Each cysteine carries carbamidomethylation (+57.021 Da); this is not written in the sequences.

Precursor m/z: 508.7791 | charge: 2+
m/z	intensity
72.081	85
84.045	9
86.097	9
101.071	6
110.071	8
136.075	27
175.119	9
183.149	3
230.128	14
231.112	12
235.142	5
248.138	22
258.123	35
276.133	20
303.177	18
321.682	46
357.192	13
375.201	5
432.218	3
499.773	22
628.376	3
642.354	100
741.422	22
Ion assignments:
immonium V	72.081
immonium E-H2O	84.045
immonium L/I	86.097
a1+	101.071
y1+	175.119
a2+	248.138
b2-H2O+	258.123
b2+	276.133
y2+	303.177
y5++	321.682
b3-H2O+	357.192
b3+	375.201
y3+	432.218
parent-H2O++	499.773
y5+	642.354
y6+	741.422
Top candidate: QFVPIEQR - 0.99
Modifications: none | Molecular formula: C46H73N13O13 | Protein: Citrate synthase (prpC, Q88KF5) | Protein positions: 368-375 | Taxon: Pseudomonas putida | Measured neutral mass: 1015.544 Da

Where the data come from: In terms of species, the sample is from Pseudomonas putida KT2440. Sample details: strain: PaW85 (KT2440 isogenic); material: whole cells; genotype: wild type; medium: M9 glucose + casamino acids; time: mid-log phase. Proteolysis was carried out with trypsin. MS/MS acquired on LTQ Orbitrap XL.